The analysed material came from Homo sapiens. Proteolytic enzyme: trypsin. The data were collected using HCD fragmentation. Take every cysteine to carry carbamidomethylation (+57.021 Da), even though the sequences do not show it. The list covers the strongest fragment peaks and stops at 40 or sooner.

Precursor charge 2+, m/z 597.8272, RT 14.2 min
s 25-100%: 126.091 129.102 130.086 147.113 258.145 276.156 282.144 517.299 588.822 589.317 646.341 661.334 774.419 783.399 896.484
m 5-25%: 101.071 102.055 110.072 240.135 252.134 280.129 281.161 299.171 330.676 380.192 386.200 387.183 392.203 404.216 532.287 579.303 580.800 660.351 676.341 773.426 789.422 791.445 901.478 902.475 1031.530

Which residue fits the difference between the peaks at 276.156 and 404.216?
The gap amounts to 128.060; the matching residue is glutamine (Q) at residue mass 128.059.

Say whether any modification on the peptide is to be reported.
Yes, record acetylation on the N-terminus.

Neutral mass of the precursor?
1193.640 Da, where the mass equals 2 times (m/z − 1.00728).

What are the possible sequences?
(ac)-QKLHELQEK [0.98]

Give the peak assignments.
- 101.071: imm. Q
- 102.055: imm. E
- 110.072: imm. H
- 129.102: y1-H2O
- 130.086: y1-NH3
- 147.113: y1
- 258.145: y2-H2O
- 276.156: y2
- 281.161: b2-H2O
- 282.144: b2-NH3
- 299.171: b2
- 330.676: b5-H2O^2
- 380.192: int. LHE
- 386.200: y3-H2O
- 392.203: y6^2
- 404.216: y3
- 517.299: y4
- 532.287: b4-NH3
- 588.822: parent-H2O^2
- 589.317: parent-NH3^2
- 646.341: y5
- 660.351: b5-H2O
- 661.334: b5-NH3
- 773.426: b6-H2O
- 774.419: b6-NH3
- 783.399: y6
- 791.445: b6
- 896.484: y7
- 902.475: b7-NH3

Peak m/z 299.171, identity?
m/z 299.171 is b2: the first 2 residues (QK), charge 1+.

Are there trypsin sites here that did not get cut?
1 in total, after K2.

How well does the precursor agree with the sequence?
-0.5 ppm, based on a calculated m/z of 597.8275.

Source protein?
Apolipoprotein A-I (APOA1, P02647), residues 156 to 164.